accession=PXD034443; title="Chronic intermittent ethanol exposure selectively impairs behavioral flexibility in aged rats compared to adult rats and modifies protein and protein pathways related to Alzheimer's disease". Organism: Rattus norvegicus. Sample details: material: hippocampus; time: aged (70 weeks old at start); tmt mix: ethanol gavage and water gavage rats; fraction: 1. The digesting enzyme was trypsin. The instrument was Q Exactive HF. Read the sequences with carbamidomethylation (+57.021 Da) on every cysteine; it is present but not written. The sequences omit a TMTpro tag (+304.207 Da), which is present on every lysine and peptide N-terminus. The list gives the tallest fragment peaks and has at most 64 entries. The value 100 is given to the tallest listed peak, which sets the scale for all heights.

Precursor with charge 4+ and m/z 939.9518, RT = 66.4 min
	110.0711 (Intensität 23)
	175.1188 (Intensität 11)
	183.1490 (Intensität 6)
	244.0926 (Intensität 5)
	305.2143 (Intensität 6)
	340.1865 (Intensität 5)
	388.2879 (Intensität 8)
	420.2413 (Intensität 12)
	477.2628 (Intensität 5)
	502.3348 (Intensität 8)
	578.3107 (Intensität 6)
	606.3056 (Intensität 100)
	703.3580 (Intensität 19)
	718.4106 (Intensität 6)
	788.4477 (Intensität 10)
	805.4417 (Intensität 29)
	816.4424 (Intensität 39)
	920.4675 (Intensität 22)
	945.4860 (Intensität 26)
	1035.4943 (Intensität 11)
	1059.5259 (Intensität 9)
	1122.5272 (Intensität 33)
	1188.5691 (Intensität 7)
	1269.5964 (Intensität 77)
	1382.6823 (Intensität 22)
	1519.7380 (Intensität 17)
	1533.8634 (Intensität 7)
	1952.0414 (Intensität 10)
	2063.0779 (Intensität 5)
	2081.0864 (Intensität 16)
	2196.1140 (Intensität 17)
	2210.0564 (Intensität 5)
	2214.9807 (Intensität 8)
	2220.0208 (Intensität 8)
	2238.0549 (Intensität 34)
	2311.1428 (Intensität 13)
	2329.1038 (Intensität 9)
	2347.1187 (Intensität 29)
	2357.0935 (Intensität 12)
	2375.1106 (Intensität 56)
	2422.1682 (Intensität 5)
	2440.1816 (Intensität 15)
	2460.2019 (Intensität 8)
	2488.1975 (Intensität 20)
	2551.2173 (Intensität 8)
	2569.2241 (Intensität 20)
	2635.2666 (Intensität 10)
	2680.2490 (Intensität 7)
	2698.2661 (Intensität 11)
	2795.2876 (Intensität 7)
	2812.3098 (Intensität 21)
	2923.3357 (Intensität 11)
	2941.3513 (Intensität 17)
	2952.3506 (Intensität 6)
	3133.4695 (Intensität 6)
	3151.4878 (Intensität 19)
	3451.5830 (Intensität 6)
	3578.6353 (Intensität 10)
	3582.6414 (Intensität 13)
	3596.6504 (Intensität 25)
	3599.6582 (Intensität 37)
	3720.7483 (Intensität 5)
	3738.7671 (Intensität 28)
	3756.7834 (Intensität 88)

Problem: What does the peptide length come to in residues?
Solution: A total of 27 residues.

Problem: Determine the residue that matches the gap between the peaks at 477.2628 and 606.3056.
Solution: They sit 129.0428 apart, and that matches glutamate (E) (residue mass 129.0426).

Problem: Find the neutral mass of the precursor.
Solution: In daltons, 3755.778, from (m/z − 1.00728) × 4.

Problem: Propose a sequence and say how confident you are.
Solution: DGEPIENEEEDDEKHIFSDDSSELTIR
Assignment confidence: 0.99

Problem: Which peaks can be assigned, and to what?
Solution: 175.12 y1 | 502.33 y4 | 718.41 y6 | 805.44 y7 | 920.47 y8 | 1035.49 y9 | 1122.53 y10 | 1269.60 y11 | 1382.68 y12 | 1519.74 y13 | 1952.04 y14 | 2081.09 y15 | 2196.11 y16 | 2311.14 y17 | 2440.18 y18 | 2569.22 y19 | 2698.27 y20 | 2812.31 y21 | 2941.35 y22 | 3151.49 y24 | 420.24 b1 | 477.26 b2 | 606.31 b3 | 703.36 b4 | 816.44 b5 | 945.49 b6 | 1059.53 b7 | 1188.57 b8 | 2238.05 b14 | 2375.11 b15 | 2488.20 b16 | 2635.27 b17 | 2952.35 b20 | 2063.08 y15-H2O | 2422.17 y18-H2O | 2551.22 y19-H2O | 2680.25 y20-H2O | 2795.29 y21-NH3 | 2923.34 y22-H2O | 3133.47 y24-H2O | 2357.09 b15-H2O | 3451.58 b25-H2O | 578.31 a3 | 788.45 a5 | 2210.06 a14 | 2347.12 a15 | 2460.20 a16 | 3756.78 p | 244.09 int(EN) | 340.19 int(EPI) | 110.07 Imm-H | 305.21 intact tag